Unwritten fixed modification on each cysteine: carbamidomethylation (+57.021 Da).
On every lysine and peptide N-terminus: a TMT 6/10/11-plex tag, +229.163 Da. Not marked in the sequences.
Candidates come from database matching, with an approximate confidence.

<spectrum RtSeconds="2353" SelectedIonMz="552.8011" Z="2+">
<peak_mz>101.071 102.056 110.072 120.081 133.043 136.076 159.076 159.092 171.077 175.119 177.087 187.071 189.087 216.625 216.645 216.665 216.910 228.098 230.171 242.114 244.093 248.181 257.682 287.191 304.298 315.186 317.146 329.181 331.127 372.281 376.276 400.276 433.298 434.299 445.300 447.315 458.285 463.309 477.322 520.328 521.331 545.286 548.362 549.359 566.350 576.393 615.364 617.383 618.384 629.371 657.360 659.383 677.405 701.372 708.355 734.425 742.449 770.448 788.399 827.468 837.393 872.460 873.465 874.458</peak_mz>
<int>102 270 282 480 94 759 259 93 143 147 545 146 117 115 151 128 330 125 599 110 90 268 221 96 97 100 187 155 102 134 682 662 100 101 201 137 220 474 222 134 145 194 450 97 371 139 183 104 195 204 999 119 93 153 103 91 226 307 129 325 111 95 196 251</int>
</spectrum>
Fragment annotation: 177.087 [y2 +SA], 287.191 [b1 +G], 400.276 [b2 +L], 657.360 [b4 +PC], 770.448 [b5 +L], 827.468 [b6 +G], 159.076 [y2-H2O], 317.146 [y4-H2O], 372.281 [a2], 742.449 [a5], 133.043 [immonium C(cam)], 230.171 [whole tag]
Matches:
#1 GLPCLGTSA: 0.99
Modified residues: only the fixed ones | Formula: C44[13C]4H82N11[15N]O15S | Monoisotopic mass: 1103.5848 Da | Matched intensity: 30% | Bond coverage: 6 of 8 | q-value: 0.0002 | From protein: Interferon stimulated exonuclease gene 20 (Isg20, A0A0G2KA38) | Protein positions: 183-191 | Organism: Rattus norvegicus | Residues whose order the peaks leave open: P3-C4, S8-A9

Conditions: organism=Rattus norvegicus. Sample conditions: material: adenohypophysis; multiplexed conditions: negative control and GnRH (gonadorelin) treated. The peptides come from proteins digested with trypsin. Tandem mass spectra were obtained on Q Exactive HF by means of HCD fragmentation.